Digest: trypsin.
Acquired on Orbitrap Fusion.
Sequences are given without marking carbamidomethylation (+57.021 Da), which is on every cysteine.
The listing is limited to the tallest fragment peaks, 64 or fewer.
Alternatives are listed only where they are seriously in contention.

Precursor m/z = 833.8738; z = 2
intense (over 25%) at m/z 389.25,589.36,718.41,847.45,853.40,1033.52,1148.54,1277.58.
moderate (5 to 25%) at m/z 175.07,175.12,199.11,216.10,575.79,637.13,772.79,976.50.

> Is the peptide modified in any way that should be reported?
No, none to report.

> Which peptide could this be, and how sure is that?
SSSQEDGEEESITIR, 99%

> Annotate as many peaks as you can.
175.12 -> y1, 389.25 -> y3, 589.36 -> y5, 718.41 -> y6, 847.45 -> y7, 976.50 -> y8, 1033.52 -> y9, 1148.54 -> y10, 1277.58 -> y11, 175.07 -> b2, 216.10 -> int SQ

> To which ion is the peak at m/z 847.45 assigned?
For m/z 847.45, the assignment is y7: the last 7 residues (EESITIR), charge 1+.